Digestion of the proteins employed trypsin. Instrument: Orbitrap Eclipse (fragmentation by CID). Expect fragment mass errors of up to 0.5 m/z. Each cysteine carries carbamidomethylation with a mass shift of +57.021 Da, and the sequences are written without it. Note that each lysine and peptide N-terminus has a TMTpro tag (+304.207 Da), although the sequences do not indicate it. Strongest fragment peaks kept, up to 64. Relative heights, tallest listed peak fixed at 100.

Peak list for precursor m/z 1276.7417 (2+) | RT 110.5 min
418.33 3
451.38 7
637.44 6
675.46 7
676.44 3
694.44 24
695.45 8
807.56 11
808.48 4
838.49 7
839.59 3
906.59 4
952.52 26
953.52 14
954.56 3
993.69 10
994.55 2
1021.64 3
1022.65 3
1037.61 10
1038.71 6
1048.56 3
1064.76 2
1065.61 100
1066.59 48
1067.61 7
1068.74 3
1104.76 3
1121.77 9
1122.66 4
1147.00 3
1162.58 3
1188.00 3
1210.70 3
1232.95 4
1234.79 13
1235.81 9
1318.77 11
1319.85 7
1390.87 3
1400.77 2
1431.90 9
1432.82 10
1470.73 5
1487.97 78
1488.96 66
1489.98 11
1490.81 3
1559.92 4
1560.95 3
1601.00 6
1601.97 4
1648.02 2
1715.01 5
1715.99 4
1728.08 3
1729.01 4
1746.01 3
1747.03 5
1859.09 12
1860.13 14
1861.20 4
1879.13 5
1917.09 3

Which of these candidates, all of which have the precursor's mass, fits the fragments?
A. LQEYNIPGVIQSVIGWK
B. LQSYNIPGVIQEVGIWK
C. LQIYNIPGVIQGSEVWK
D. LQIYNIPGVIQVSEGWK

Option A, LQEYNIPGVIQSVIGWK. How many b and y ions does each candidate match? 24 for A, 8 for B, 9 for C and 9 for D.

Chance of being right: 99%
Assigned peaks:
418.33,b1
451.38,y1
637.44,y2
675.46,b3
694.44,y3
695.45,y3 M+1
807.56,y4
808.48,y4 M+1
838.49,b4
839.59,b4 M+1
906.59,y5
952.52,b5
953.52,b5 M+1
993.69,y6
994.55,y6 M+1
1037.61,a6
1048.56,b6-NH3
1065.61,b6
1066.59,b6 M+1
1104.76,y7-NH3
1121.77,y7
1122.66,y7 M+1
1162.58,b7
1234.79,y8
1235.81,y8 M+1
1318.77,b9
1319.85,b9 M+1
1390.87,y10
1431.90,b10
1487.97,y11
1488.96,y11 M+1
1559.92,b11
1560.95,b11 M+1
1601.00,y12
1601.97,y12 M+1
1715.01,y13
1715.99,y13 M+1
1728.08,b13-H2O
1729.01,b13-NH3
1746.01,b13
1859.09,b14